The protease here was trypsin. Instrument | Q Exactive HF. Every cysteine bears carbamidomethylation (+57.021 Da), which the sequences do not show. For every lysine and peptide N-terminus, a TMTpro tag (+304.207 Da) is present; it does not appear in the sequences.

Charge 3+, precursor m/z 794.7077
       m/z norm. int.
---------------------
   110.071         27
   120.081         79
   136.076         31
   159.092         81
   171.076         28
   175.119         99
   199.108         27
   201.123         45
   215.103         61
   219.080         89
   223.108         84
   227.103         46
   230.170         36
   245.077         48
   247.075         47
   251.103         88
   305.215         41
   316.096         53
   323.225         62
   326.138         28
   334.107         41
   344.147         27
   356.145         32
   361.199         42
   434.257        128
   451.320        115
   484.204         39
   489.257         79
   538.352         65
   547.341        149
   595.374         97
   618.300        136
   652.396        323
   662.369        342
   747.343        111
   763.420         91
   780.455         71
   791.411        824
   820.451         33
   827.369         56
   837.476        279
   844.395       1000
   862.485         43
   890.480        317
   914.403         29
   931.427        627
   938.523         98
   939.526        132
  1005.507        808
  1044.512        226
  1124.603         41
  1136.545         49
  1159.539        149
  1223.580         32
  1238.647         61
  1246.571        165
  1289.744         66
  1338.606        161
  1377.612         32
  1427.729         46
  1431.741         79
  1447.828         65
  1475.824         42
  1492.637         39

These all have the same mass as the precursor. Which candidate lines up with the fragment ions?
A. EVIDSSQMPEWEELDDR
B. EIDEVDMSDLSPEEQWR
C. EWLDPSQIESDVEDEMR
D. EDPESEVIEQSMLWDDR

B - EIDEVDMSDLSPEEQWR.

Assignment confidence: 99%
Explained peaks:
imm. W: 159.092
y_1: 175.119
internal-PE-CO: 199.108
internal-LS: 201.123
internal-VD: 215.103
internal-MS: 219.080
internal-PE: 227.103
internal-DE: 245.077
internal-DM: 247.075
whole tag: 305.215
internal-DMS-H2O: 316.096
internal-DEV-H2O: 326.138
internal-DMS: 334.107
internal-DEV: 344.147
internal-PEE: 356.145
y_2: 361.199
b_1: 434.257
internal-PEEQ: 484.204
y_3: 489.257
b_2: 547.341
y_4: 618.300
b_3: 662.369
y_5: 747.343
a_4: 763.420
b_4: 791.411
y_6-NH3: 827.369
y_6: 844.395
a_5: 862.485
b_5: 890.480
y_7-NH3: 914.403
y_7: 931.427
b_6: 1005.507
y_8: 1044.512
b_7: 1136.545
y_9: 1159.539
b_8: 1223.580
y_10: 1246.571
b_9: 1338.606
y_11: 1377.612
y_12: 1492.637